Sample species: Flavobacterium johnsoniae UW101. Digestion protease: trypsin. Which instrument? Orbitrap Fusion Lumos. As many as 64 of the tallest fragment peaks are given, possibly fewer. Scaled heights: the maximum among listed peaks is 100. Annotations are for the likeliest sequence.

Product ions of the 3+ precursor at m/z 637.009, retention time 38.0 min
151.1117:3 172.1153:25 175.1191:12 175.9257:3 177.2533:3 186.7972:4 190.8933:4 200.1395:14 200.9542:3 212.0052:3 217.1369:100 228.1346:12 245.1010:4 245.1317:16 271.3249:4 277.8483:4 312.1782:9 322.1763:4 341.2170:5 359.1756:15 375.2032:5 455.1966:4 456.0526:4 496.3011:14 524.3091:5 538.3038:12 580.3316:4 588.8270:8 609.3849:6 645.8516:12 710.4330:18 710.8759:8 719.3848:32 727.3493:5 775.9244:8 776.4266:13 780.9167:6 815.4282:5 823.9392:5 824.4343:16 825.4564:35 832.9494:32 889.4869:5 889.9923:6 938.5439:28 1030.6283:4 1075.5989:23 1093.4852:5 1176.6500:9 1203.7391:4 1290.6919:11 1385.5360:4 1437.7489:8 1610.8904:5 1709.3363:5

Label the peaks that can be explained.
y1 +R at 175.1191, y2 +H at 312.1782, y4 +AI at 496.3011, y5 +L at 609.3849, y6 +T at 710.4330, y7 +D at 825.4564, y8 +I at 938.5439, y9 +H at 1075.5989, y9²⁺ at 538.3038, y10 +T at 1176.6500, y10²⁺ at 588.8270, y11 +N at 1290.6919, y11²⁺ at 645.8516, y12 +F at 1437.7489, y12²⁺ at 719.3848, y13²⁺ +L at 775.9244, y14²⁺ +N at 832.9494, y15²⁺ +I at 889.4869, b2 +MI at 245.1317, b3 +N at 359.1756, y12-NH3²⁺ at 710.8759, y14-H2O²⁺ at 823.9392, y14-NH3²⁺ at 824.4343, a2 at 217.1369, internal-IN-CO at 200.1395, internal-IN at 228.1346, internal-INL at 341.2170, internal-NLF at 375.2032, y13²⁺ iso1 at 776.4266, y15²⁺ iso1 at 889.9923

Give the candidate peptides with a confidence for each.
* MINLFNTHIDTLAIHR 0.99

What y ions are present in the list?
y1, y2, y4, y5, y6, y7, y8, y9, y10, y11, y12, y13, y14 and y15.

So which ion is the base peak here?
Identity of m/z 217.1369: a2 - the first 2 residues (MI), charge 1+, minus CO.

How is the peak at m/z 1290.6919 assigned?
m/z 1290.6919: y11, the last 11 residues (NTHIDTLAIHR), charge 1+.

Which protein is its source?
Nucleoid-associated protein (Fjoh_4924, A5FA46), residues 1 to 16.